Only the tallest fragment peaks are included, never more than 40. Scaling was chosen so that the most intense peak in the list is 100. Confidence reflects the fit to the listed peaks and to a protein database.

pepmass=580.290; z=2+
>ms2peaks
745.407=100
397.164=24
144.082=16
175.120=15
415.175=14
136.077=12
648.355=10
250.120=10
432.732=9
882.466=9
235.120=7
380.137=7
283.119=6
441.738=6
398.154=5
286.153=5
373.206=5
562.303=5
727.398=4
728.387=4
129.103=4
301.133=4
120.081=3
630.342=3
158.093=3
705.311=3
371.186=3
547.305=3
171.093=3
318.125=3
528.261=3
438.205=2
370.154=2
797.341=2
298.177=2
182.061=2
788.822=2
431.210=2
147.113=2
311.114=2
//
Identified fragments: 175.12 is y1, 547.31 is y4, 648.36 is y5, 745.41 is y6, 373.21 is y6^2, 882.47 is y7, 441.74 is y7^2, 415.18 is b3, 158.09 is y1-17, 318.13 is y2-17, 431.21 is y3-17, 630.34 is y5-18, 727.40 is y6-18, 728.39 is y6-17, 432.73 is y7-18^2, 397.16 is b3-18, 250.12 is a2, 235.12 is int HP, 298.18 is int PTV, 301.13 is int YH, 136.08 is imm Y
Hits:
1. NYHPTVIC[+57.0215]R | 99%
Modifications: carbamidomethylation on C8; Chemical formula: C50H78N16O14S; Calculated mass: 1158.5604 Da

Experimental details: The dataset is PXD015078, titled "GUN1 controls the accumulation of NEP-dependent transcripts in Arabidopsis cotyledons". Sample species: Arabidopsis thaliana. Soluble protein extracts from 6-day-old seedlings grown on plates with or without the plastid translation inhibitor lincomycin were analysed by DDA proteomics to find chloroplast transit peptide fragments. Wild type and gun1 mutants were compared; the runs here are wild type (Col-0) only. Experimental condition: strain: Col-0; genotype: wild type; material: seedlings (cotyledons); treatment: lincomycin; time: 6 days after sowing; extract: soluble protein fraction. The sample was digested using trypsin. Recorded on Q Exactive.